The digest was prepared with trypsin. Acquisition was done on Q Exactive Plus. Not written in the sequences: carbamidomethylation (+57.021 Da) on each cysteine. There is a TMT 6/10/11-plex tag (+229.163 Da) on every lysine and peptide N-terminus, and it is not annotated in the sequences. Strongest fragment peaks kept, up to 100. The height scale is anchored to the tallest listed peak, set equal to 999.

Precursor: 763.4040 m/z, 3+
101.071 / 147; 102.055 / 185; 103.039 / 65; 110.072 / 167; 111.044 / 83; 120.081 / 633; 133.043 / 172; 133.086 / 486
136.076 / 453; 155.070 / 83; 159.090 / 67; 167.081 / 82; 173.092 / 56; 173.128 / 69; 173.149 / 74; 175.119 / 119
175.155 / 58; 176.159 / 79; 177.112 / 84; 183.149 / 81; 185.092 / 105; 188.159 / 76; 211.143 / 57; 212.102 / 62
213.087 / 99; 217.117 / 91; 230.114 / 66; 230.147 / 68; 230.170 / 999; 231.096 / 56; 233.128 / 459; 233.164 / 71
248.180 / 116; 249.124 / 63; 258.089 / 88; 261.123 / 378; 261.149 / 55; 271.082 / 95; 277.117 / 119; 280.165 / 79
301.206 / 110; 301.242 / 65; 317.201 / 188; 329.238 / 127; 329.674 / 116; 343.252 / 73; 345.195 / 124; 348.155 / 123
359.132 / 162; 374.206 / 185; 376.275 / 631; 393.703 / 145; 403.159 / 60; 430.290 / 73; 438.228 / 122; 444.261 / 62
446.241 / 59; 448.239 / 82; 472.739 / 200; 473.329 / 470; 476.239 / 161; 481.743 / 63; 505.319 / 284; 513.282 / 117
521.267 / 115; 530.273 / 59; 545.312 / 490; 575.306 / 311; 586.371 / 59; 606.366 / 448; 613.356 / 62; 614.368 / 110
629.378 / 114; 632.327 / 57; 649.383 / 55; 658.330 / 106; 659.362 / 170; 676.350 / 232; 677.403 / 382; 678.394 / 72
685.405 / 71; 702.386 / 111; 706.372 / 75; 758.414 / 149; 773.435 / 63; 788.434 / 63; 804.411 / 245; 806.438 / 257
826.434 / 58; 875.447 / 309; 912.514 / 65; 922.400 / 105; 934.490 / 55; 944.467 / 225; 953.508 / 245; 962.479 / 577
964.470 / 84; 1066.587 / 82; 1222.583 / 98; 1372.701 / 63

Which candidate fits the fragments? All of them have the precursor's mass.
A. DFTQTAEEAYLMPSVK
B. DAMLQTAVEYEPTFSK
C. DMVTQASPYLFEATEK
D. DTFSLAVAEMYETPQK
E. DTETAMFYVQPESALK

C. Looking at matched b and y ions, we get 3 for A, 2 for B, 15 for C, 3 for D and 3 for E.

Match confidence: near certain, 99%
Fragment assignments: imm. Q (101.07); imm. E (102.06); imm. F (120.08); imm. Y (136.08); tag ion (230.17); a1 (317.20); b1 (345.20); int(SPY) (348.16); int(PYL) (374.21); y1 (376.28); a2 (448.24); b2 (476.24); y2 (505.32); b3 (575.31); y3 (606.37); b4 (676.35); y4 (677.40); y5-H2O (788.43); b5 (804.41); y5 (806.44); b6 (875.45); a7 (934.49); b7-H2O (944.47); y6 (953.51); b7 (962.48); y7 (1066.59); b9 (1222.58)